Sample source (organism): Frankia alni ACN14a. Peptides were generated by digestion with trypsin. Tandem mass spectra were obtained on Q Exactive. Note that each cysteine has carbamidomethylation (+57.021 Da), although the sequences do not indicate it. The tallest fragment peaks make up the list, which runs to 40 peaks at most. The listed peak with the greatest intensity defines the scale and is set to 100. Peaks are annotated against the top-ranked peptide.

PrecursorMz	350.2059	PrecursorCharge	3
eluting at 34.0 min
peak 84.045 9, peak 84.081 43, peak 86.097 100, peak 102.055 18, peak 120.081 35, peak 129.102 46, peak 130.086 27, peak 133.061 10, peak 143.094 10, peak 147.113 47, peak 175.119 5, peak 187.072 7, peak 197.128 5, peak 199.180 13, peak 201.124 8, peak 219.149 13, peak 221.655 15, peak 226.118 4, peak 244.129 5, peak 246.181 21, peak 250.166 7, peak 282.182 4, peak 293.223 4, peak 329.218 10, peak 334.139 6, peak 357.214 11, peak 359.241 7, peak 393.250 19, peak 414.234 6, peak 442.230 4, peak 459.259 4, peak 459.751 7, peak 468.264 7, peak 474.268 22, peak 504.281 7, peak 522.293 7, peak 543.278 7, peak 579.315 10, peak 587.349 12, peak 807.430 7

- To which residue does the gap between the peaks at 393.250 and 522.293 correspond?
  Between the peaks lies a gap of 129.043, matching glutamate (E), for which the residue mass is 129.043.

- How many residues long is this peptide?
  9 residues.

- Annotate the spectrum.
  y1 (147.113), y2 (246.181), y3 (393.250), y3++ (197.128), y4 (522.293), y5 (579.315), y7 (807.430), y8++ (468.264), b3 (357.214), y1-H2O (129.102), y1-NH3 (130.086), y4-H2O (504.281), y8-H2O++ (459.259), y8-NH3++ (459.751), a3 (329.218), GE internal (187.072), KD internal (244.129), GEF internal (334.139), KDLG internal (414.234), imm(E-H2O) (84.045), imm(K-NH3) (84.081), imm(L/I) (86.097), imm(E) (102.055), imm(F) (120.081)

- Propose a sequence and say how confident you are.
  LKDLGEFVK, 99%